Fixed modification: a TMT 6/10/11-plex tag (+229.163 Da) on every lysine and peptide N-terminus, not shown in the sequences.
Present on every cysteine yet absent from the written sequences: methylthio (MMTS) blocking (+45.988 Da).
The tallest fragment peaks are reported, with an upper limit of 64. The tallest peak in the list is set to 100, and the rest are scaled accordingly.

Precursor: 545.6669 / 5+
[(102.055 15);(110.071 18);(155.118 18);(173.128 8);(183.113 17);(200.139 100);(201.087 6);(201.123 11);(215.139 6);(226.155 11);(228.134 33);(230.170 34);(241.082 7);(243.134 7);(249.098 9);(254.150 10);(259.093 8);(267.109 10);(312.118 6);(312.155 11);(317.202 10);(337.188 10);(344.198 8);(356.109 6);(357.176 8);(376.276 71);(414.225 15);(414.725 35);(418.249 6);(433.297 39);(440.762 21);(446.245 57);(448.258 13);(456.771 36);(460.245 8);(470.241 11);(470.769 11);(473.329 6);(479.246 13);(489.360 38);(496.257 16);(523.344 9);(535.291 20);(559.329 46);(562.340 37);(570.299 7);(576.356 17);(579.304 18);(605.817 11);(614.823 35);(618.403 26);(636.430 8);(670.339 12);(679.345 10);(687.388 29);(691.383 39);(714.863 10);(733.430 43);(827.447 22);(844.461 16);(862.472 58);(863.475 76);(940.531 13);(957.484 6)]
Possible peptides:
  SELQAS(ph)LEEAEASLEHEEGK [99%]
Error: +1.3 ppm
Explained intensity: 52%
Backbone bonds with an ion: 14 of 19
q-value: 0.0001
Taxon: Mus musculus
Measured neutral mass: 2723.298 Da
Order not fixed by the main ion series: A5-E9, S13-L14
Peak annotations:
  376.276 y1+
  446.245 b2+
  559.329 b3+
  433.297 y2+
  691.383 y4+
  562.340 y3+
  414.725 y5++
  614.823 y9++
  230.170 cleaved tag
  687.388 b4+
  827.447 b6-H3PO4+
  579.304 y8++
  110.071 imm(H)
  183.113 internal SL-H2O
  102.055 imm(E)
  479.246 y6++
  940.531 b7-H3PO4+
  670.339 y10-H2O++
  605.817 y9-H2O++
  470.241 y6-H2O++
  201.123 internal SL
  679.345 y10++
  714.863 y11++
  267.109 internal EH
  337.188 y4-H2O++
  317.202 b1+
  249.098 internal EH-H2O
  259.093 internal EE
  173.128 internal SL-CO
  570.299 y8-H2O++
  243.134 internal EL
  241.082 internal EE-H2O
  215.139 internal EL-CO
  201.087 internal EA
  418.249 a2+
  957.484 y6+

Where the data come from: The sample analysed here came from Mus musculus. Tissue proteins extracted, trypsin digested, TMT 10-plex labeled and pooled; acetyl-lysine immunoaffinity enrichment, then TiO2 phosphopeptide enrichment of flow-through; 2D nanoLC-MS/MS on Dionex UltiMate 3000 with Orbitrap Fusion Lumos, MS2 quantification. Sample conditions: strain: C57BL/6J; material: quadriceps muscle; extract: TiO2 phosphopeptide enrichment (acetyl-lysine flow-through); sex: male; mixed groups: young, aged, aged + Corylin, pooled reference. Digestion protease: trypsin. Which instrument? Orbitrap Fusion Lumos.